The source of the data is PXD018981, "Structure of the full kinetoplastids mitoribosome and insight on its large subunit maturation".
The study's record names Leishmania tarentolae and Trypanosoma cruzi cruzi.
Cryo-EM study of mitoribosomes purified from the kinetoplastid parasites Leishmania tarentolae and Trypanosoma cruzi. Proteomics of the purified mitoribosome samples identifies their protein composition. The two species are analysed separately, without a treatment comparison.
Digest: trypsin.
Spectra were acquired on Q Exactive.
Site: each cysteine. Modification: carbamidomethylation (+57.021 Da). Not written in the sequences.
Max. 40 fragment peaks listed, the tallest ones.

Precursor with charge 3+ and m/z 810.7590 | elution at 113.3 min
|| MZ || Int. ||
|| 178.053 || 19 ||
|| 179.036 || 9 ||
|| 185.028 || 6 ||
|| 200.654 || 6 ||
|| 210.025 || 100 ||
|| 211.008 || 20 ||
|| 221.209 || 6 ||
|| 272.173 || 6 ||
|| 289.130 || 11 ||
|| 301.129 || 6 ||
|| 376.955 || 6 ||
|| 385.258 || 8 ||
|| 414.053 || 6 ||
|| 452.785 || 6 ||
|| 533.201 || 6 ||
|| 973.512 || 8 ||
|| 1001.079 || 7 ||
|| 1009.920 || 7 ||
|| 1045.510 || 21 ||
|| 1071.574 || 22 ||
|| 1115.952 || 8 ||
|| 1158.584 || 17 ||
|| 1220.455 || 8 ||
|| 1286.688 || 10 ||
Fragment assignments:
272.173	y2 +PR
385.258	y3 +L
1158.584	y10
1286.688	y11 +K
973.512	y17^2
1071.574	y19^2 +PV
289.130	b2 +KC
1045.510	b9
Best match: KCPVAVENFVKLCTGENVLPR
Est. probability: 90%
Mods: only the fixed ones
Precursor error: -0.3 ppm
Bond coverage: 7 of 20
Order not shown by the fragments: K1-C2, P3-V4, A5-F9, L12-V18, P20-R21